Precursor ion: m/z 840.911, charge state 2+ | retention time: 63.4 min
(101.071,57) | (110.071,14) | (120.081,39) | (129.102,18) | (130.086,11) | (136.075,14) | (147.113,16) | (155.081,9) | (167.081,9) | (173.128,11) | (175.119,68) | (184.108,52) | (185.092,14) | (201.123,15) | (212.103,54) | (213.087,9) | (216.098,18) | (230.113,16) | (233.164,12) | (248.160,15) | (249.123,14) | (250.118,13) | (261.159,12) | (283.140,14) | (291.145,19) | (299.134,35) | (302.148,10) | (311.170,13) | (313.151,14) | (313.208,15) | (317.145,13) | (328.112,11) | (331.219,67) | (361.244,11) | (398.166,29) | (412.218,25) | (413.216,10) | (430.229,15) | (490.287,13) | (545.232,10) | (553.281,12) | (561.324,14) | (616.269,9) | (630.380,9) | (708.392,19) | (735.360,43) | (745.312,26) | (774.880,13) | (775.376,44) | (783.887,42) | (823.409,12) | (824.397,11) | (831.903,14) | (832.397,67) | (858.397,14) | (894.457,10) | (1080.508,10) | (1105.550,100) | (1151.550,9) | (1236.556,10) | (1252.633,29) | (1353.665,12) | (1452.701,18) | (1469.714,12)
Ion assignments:
175.12: y1
331.22: y2
1469.71: y12
735.36: y12(2+)
783.89: y13(2+)
212.10: b2
313.21: y2-18
1080.51: y8-17
1151.55: y9-17
774.88: y13-18(2+)
775.38: y13-17(2+)
291.15: b3-18
184.11: a2
831.90: precursor-18(2+)
832.40: precursor-17(2+)
155.08: int. PG
302.15: int. PGF
120.08: Imm-F
Shortlist:
1) NPPGFAFVEFEDRR, probability 0.90
Calculated monoisotopic mass: 1679.8056 Da
Bonds covered: 4 of 13
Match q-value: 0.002
Observed mass: 1679.807 Da
Residues whose order the peaks leave open: P3-D12

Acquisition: Species sampled: Drosophila melanogaster. Protease: trypsin. Acquired on Q Exactive with HCD.